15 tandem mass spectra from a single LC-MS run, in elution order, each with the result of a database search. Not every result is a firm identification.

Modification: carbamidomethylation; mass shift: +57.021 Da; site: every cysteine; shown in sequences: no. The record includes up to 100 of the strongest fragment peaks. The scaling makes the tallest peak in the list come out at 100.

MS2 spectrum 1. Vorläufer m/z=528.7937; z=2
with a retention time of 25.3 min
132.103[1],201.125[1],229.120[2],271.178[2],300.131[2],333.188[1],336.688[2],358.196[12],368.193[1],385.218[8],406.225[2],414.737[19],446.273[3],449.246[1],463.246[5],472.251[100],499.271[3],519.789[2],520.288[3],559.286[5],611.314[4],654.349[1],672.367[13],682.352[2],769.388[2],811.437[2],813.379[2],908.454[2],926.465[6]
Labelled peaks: no ion series assigned
Match: unidentified

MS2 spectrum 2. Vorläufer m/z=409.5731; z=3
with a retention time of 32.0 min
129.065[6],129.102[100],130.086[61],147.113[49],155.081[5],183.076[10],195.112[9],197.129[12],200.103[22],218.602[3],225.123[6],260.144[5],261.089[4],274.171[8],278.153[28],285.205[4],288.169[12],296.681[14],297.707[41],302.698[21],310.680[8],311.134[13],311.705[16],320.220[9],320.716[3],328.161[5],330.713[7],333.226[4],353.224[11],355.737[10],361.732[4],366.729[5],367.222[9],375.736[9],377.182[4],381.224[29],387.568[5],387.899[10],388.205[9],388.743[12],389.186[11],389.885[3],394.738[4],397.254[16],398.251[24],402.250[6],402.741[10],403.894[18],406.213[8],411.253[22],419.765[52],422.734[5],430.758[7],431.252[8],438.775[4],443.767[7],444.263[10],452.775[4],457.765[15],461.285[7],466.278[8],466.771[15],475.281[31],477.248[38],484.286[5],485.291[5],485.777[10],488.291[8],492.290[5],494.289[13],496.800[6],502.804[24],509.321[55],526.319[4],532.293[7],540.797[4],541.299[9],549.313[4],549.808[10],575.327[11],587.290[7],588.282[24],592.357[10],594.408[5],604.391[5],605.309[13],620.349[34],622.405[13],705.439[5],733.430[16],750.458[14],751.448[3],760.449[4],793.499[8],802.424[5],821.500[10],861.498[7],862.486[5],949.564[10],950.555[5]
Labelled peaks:
147.11,y1+
278.15,y2+
406.21,y3+
477.25,y4+
605.31,y5+
225.12,b2+
381.22,b3+
509.32,b4+
622.41,b5+
311.71,b5++
750.46,b6+
375.74,b6++
821.50,b7+
411.25,b7++
949.56,b8+
475.28,b8++
540.80,b9++
129.10,y1-H2O+
130.09,y1-NH3+
260.14,y2-H2O+
389.19,y3-NH3+
588.28,y5-NH3+
492.29,b4-NH3+
604.39,b5-H2O+
302.70,b5-H2O++
733.43,b6-NH3+
366.73,b6-H2O++
367.22,b6-NH3++
402.25,b7-H2O++
402.74,b7-NH3++
466.28,b8-H2O++
466.77,b8-NH3++
532.29,b9-NH3++
197.13,a2+
353.22,a3+
594.41,a5+
793.50,a7+
403.89,prec-NH3+++
200.10,internal-QA
285.21,internal-RK
328.16,internal-QAQ
Match: [Gln->pyro-Glu]-QLRKLQAQMK, probability 99%
Monoisotopic mass: 1225.6965 Da

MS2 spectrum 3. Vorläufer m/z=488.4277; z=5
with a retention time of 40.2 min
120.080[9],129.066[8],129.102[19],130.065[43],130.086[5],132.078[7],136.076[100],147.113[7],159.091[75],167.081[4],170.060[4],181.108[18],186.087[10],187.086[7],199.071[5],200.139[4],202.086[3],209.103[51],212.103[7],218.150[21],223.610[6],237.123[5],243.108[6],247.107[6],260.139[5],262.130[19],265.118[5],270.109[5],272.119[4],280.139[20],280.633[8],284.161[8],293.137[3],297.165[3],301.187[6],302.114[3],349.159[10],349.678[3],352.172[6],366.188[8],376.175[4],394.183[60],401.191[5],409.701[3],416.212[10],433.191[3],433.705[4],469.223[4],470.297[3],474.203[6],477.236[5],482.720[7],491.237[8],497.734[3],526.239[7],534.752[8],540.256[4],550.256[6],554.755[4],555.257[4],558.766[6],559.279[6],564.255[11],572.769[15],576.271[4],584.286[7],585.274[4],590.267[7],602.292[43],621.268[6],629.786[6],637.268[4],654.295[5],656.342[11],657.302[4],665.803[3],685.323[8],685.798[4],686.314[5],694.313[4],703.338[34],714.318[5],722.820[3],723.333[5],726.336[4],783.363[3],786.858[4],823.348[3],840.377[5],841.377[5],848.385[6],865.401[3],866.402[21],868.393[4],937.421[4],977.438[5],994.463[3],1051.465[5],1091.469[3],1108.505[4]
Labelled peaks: no ion series assigned
Match: no reliable match

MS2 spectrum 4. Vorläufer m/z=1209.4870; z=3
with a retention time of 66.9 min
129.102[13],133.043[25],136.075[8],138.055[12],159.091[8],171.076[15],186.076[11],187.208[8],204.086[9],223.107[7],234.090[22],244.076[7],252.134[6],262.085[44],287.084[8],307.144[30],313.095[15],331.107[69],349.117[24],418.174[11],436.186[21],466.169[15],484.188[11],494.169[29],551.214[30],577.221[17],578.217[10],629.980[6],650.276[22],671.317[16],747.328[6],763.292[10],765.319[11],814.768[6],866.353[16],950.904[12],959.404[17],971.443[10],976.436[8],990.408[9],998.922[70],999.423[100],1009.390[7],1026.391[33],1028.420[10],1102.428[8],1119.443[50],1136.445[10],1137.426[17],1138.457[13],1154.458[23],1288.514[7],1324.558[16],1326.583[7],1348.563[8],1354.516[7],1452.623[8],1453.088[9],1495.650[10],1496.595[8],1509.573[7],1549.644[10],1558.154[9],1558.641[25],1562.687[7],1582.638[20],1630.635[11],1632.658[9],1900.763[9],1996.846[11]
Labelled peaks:
307.14,y2+
436.19,y3+
551.21,y4+
650.28,y5+
765.32,y6+
866.35,y7+
1026.39,y8+
1154.46,y9+
1324.56,y11+
1582.64,y14+
1996.85,y18+
998.92,y18++
1558.15,y28++
262.09,b2+
349.12,b3+
1630.64,b14+
129.10,y1-H2O+
418.17,y3-H2O+
1136.45,y9-H2O+
1137.43,y9-NH3+
990.41,y18-NH3++
1549.64,y28-NH3++
244.08,b2-H2O+
331.11,b3-H2O+
494.17,b4-H2O+
133.04,a1+
234.09,a2+
252.13,internal-PPG
671.32,internal-PDGSWK
136.08,Imm-Y
159.09,Imm-W
999.42,y18++ M+1
Match: CTSYPDGSWKCGACPPGYSGNGIQCTDVDECK, probability 90%
Monoisotopic mass: 3625.4313 Da

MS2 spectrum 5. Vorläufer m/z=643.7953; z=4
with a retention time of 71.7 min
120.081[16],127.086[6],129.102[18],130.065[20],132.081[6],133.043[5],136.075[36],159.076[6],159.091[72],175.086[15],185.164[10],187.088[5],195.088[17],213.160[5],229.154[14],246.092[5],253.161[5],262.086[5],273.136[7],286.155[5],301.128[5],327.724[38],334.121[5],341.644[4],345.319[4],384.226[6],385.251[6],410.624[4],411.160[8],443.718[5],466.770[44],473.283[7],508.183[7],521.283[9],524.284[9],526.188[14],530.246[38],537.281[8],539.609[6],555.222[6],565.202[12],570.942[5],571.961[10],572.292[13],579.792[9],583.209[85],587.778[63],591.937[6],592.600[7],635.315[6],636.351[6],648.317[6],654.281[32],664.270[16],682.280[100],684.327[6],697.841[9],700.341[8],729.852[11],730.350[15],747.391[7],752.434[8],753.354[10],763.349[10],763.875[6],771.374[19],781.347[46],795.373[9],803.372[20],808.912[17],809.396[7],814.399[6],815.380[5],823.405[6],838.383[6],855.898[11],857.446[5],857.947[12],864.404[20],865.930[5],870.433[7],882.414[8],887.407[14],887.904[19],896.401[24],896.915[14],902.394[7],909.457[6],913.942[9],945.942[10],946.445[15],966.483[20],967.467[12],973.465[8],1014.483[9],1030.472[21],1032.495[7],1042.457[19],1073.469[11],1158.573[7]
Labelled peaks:
537.28,y4+
700.34,y5+
443.72,y6++
973.47,y7+
1030.47,y8+
1158.57,y9+
579.79,y9++
729.85,y11++
803.37,y12++
896.40,y13++
945.94,y14++
195.09,b2+
411.16,b4+
526.19,b5+
583.21,b6+
682.28,b7+
341.64,b7++
781.35,b8+
129.10,y1-H2O+
473.28,y4-CH4SO+
909.46,y7-CH4SO+
966.48,y8-CH4SO+
771.37,y12-CH4SO++
864.40,y13-CH4SO++
887.41,y13-H2O++
887.90,y13-NH3++
913.94,y14-CH4SO++
508.18,b5-H2O+
565.20,b6-H2O+
664.27,b7-H2O+
763.35,b8-H2O+
654.28,a7+
753.35,a8+
159.08,internal-GT
262.09,internal-M[Oxidation]N
273.14,internal-NW-CO
286.16,internal-VW
301.13,internal-NW
334.12,internal-WM[Oxidation]
136.08,Imm-Y
159.09,Imm-W
730.35,y11++ M+1
946.45,y14++ M+1
Match: HGTDDGVVWM[Oxidation]NWKGSWYSM[Oxidation]RK, probability 99%
Monoisotopic mass: 2571.1423 Da

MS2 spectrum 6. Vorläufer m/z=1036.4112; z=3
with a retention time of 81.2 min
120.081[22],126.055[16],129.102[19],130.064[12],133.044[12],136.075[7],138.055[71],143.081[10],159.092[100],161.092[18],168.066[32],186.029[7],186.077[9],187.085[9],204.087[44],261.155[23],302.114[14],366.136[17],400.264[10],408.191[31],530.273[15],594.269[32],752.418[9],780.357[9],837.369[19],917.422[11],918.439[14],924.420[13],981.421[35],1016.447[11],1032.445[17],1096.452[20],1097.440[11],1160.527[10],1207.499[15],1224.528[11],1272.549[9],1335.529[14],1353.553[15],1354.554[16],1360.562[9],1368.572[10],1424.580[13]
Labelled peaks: no ion series assigned
Match: no reliable match

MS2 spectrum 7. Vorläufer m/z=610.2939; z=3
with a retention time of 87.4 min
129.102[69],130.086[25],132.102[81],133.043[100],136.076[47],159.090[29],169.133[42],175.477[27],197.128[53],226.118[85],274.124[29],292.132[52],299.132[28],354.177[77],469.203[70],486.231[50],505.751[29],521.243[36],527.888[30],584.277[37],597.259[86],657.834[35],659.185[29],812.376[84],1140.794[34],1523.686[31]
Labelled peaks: no ion series assigned
Match: unidentified

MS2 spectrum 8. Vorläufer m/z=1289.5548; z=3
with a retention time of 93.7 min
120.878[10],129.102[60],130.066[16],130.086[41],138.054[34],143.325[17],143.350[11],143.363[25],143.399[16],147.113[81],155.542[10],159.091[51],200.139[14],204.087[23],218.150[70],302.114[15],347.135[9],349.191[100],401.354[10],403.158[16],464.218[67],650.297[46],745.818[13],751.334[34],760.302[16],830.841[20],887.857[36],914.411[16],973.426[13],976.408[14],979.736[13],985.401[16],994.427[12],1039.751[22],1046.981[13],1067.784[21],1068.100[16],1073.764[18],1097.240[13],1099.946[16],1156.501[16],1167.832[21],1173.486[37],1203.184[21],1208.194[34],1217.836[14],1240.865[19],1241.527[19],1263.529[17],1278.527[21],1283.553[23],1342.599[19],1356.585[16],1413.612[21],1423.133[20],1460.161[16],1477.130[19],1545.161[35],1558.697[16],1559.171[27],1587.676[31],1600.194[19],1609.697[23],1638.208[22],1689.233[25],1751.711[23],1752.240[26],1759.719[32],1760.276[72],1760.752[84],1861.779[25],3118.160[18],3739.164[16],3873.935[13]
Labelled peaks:
147.11,y1+
218.15,y2+
349.19,y3+
464.22,y4+
650.30,y5+
751.33,y6+
914.41,y7+
1156.50,y10+
1342.60,y11+
1046.98,y17++
1208.19,y30+++
830.84,b14++
887.86,b15++
1477.13,b25++
1759.72,b29++
129.10,y1-H2O+
130.09,y1-NH3+
200.14,y2-H2O+
1600.19,b27-H2O++
1283.55,prec-H2O+++
403.16,internal-TWD
159.09,Imm-W
Match: EDGGGWWYNRCHAANPNGRYYWGGQYTWDMAK, probability 90%
Monoisotopic mass: 3865.6328 Da

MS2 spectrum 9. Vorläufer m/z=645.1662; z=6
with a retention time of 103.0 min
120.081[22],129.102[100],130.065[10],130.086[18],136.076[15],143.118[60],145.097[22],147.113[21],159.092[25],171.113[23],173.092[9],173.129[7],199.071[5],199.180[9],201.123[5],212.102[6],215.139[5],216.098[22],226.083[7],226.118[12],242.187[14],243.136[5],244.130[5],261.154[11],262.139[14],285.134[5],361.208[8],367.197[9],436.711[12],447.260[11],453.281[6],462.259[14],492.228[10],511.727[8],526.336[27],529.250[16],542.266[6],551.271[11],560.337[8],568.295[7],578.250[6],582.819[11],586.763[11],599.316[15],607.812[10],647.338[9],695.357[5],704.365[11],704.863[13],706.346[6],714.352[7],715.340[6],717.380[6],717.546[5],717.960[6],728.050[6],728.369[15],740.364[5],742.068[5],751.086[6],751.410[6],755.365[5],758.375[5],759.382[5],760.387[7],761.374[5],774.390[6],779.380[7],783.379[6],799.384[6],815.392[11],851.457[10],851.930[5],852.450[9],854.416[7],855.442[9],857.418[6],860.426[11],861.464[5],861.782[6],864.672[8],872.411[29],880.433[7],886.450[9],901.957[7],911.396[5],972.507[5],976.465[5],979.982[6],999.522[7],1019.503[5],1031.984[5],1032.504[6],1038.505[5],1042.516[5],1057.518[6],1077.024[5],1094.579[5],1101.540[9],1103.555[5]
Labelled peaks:
147.11,y1+
262.14,y2+
361.21,y3+
462.26,y4+
599.32,y5+
728.37,y6+
815.39,y7+
872.41,y8+
436.71,y8++
529.25,y10++
586.76,y11++
715.34,y14++
171.11,b2+
526.34,b6+
751.09,b20+++
129.10,y1-H2O+
130.09,y1-NH3+
244.13,y2-H2O+
492.23,y9-NH3++
578.25,y11-NH3++
143.12,a2+
212.10,internal-GGP
120.08,Imm-F
136.08,Imm-Y
159.09,Imm-W
Match: AVLKGGPLDGTYRLIQFHFHWGSLDGQGSEHTVDK, probability 90%
Monoisotopic mass: 3864.9336 Da

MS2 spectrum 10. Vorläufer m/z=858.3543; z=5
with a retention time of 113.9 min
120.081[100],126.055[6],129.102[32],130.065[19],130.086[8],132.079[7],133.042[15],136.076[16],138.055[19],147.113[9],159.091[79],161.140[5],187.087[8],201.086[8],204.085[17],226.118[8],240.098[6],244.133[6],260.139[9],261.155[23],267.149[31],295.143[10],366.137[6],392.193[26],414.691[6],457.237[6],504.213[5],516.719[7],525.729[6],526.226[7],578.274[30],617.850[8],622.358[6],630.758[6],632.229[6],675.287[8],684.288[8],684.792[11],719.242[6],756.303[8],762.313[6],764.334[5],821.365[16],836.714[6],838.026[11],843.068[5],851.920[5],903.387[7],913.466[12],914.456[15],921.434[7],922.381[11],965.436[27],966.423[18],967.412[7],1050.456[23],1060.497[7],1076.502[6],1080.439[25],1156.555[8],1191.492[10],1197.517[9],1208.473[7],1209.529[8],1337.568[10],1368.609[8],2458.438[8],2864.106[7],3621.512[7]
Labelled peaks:
147.11,y1+
261.16,y2+
392.19,y3+
578.27,y4+
821.37,y6+
965.44,y8+
1080.44,y9+
1337.57,y11+
295.14,b2+
922.38,b8+
1050.46,b9+
525.73,b9++
1197.52,b10+
129.10,y1-H2O+
130.09,y1-NH3+
244.13,y2-NH3+
1191.49,y10-NH3+
516.72,b9-H2O++
684.29,b12-H2O++
684.79,b12-NH3++
267.15,a2+
201.09,internal-AE
120.08,Imm-F
133.04,Imm-C(cam)
159.09,Imm-W
526.23,b9++ M+1
Match: FFTSHNGMQFSTWDNDNDKFEGNCAEQDGSGWWMNK, probability 90%
Monoisotopic mass: 4286.7218 Da

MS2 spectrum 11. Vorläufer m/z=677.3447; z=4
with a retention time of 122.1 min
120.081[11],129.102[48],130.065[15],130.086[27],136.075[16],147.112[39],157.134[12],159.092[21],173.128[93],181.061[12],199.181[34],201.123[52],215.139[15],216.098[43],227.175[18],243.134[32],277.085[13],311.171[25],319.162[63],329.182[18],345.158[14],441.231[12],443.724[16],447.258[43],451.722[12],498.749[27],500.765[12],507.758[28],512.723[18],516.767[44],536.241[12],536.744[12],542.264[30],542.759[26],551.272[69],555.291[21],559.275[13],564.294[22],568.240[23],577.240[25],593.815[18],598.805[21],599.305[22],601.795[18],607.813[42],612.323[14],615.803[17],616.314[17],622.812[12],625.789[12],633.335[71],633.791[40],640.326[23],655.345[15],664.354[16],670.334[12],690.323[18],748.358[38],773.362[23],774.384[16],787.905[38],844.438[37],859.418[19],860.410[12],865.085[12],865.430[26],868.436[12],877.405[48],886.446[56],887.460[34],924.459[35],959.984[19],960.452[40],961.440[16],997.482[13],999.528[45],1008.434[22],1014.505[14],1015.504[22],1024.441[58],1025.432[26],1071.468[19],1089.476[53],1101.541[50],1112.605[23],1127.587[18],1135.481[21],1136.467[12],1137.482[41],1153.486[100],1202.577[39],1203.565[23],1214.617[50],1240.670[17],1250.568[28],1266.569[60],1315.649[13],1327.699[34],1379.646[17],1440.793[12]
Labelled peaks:
147.11,y1+
319.16,y3+
447.26,y4+
633.34,y5+
748.36,y6+
877.41,y7+
1024.44,y8+
512.72,y8++
1153.49,y9+
577.24,y9++
1266.57,y10+
633.79,y10++
1379.65,y11+
690.32,y11++
865.09,y22+++
201.12,b2+
329.18,b3+
1214.62,b11+
607.81,b11++
1327.70,b12+
664.35,b12++
1440.79,b13+
129.10,y1-H2O+
130.09,y1-NH3+
616.31,y5-NH3+
1135.48,y9-H2O+
1136.47,y9-NH3+
568.24,y9-H2O++
1315.65,y11-CH4SO+
311.17,b3-H2O+
598.81,b11-H2O++
599.31,b11-NH3++
655.35,b12-H2O++
173.13,a2+
199.18,internal-LL-CO
215.14,internal-LT
216.10,internal-SQ
227.18,internal-LL
243.13,internal-EL
277.09,internal-EM[Oxidation]
441.23,internal-PTEL
159.09,Imm-W
Match: ISQLTRMGPTELLIEM[Oxidation]EDWKGDK, probability 99%
Monoisotopic mass: 2705.3404 Da

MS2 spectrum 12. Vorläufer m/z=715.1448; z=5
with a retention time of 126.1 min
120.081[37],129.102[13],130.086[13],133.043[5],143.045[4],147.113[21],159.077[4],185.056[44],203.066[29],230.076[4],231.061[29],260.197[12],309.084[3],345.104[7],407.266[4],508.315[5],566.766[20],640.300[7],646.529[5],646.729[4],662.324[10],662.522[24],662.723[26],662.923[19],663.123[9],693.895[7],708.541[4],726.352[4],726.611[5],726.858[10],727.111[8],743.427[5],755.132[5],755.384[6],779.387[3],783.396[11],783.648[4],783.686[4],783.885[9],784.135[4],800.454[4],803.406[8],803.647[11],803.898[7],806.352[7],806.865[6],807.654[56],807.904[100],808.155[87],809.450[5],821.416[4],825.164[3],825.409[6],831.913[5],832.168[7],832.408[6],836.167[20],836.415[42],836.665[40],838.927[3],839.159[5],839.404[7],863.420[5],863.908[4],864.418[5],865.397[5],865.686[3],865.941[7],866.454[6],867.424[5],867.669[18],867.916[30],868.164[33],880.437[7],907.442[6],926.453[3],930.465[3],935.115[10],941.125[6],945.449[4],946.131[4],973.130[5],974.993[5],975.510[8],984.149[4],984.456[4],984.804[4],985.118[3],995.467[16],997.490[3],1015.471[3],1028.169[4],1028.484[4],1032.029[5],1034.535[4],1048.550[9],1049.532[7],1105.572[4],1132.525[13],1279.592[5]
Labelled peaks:
147.11,y1+
260.20,y2+
407.27,y3+
508.32,y4+
880.44,y7+
995.47,y8+
1132.53,y9+
566.77,y9++
1279.59,y10+
640.30,y10++
806.35,y13++
231.06,b2+
345.10,b3+
865.94,b15++
129.10,y1-H2O+
130.09,y1-NH3+
863.42,y7-NH3+
203.07,a2+
120.08,Imm-F
133.04,Imm-C(cam)
864.42,y7-NH3+ M+1
Match: DDNPNLPRLVRPEVDVMCTAFHDNEETFLK, probability 90%
Monoisotopic mass: 3570.6872 Da

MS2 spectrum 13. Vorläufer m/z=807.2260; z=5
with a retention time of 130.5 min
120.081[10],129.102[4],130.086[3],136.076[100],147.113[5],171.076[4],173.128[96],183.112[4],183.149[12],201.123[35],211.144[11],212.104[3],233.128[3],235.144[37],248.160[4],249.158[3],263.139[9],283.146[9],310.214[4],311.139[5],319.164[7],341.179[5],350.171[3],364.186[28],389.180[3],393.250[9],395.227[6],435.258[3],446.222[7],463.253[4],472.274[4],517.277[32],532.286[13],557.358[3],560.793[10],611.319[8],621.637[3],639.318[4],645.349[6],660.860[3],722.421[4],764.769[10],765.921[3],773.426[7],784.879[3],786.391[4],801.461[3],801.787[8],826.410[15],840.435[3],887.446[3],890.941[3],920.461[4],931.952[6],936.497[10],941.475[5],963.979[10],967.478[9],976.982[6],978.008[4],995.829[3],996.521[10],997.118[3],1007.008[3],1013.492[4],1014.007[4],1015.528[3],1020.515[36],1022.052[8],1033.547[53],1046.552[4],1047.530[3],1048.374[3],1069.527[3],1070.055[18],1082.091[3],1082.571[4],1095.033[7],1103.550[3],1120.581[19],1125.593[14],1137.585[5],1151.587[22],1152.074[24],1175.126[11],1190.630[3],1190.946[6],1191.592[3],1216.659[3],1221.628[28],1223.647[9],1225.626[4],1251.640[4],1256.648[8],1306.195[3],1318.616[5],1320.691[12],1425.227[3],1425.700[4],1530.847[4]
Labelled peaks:
147.11,y1+
248.16,y2+
395.23,y3+
532.29,y4+
773.43,y6+
936.50,y7+
1033.55,y8+
517.28,y8++
1120.58,y9+
560.79,y9++
1221.63,y10+
611.32,y10++
1320.69,y11+
660.86,y11++
1530.85,y13+
765.92,y13++
995.83,y27+++
1190.63,y33+++
1223.65,y34+++
201.12,b2+
364.19,b3+
463.25,b4+
1251.64,b24++
129.10,y1-H2O+
130.09,y1-NH3+
1015.53,y8-H2O+
1103.55,y9-NH3+
183.11,b2-H2O+
173.13,a2+
435.26,a4+
183.15,internal-IP-CO
211.14,internal-IP
235.14,internal-YV-CO
263.14,internal-YV
310.21,internal-PIV
350.17,internal-YVS
389.18,internal-PYQ
786.39,internal-PYQIHF
120.08,Imm-F
136.08,Imm-Y
Match: SLYVSATVILHSGSDMVQAERSGIPIVTSPYQIHFTK, probability 90%
Monoisotopic mass: 4031.0826 Da

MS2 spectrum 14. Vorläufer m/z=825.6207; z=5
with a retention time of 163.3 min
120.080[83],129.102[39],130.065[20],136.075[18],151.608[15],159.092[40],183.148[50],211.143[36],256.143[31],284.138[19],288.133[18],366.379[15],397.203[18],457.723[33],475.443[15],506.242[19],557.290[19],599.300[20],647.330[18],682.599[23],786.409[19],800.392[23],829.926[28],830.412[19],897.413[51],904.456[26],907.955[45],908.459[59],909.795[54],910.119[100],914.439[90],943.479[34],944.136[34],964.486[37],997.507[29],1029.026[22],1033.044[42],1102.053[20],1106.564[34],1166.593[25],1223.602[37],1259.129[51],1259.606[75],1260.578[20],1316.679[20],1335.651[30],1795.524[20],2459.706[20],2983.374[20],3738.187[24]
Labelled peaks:
1335.65,y10+
786.41,y12++
829.93,y13++
907.96,y15++
964.49,y16++
1102.05,y18++
1223.60,y20++
1259.13,y21++
909.80,y23+++
943.48,y24+++
800.39,b7+
914.44,b8+
457.72,b8++
506.24,b9++
1166.59,b30+++
129.10,y1-H2O+
897.41,b8-NH3+
183.15,internal-PI-CO
211.14,internal-PI
256.14,internal-PW-CO
284.14,internal-PW
120.08,Imm-F
136.08,Imm-Y
159.09,Imm-W
908.46,y15++ M+1
Match: [Gln->pyro-Glu]-QVFKAENNPWVTPIADQFQLGVSHVFEYIRSETYK, probability 90%
Monoisotopic mass: 4123.0480 Da

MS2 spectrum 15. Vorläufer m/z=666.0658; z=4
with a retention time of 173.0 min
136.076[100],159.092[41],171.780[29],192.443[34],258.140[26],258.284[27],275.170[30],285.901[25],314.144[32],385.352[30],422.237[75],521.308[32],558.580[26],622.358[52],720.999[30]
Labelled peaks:
275.17,y2+
422.24,y3+
521.31,y4+
622.36,y5+
314.14,b3+
258.14,y2-NH3+
136.08,Imm-Y
159.09,Imm-W
Match: ANQQFLVYCEIDGSGNGWTVFQK, probability 60%; or something unlisted, probability 40%

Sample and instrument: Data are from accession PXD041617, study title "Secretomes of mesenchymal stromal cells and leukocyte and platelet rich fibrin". Source species: Homo sapiens. The digest was prepared with trypsin. Instrument used: LTQ Orbitrap Elite. Fragmentation used: HCD.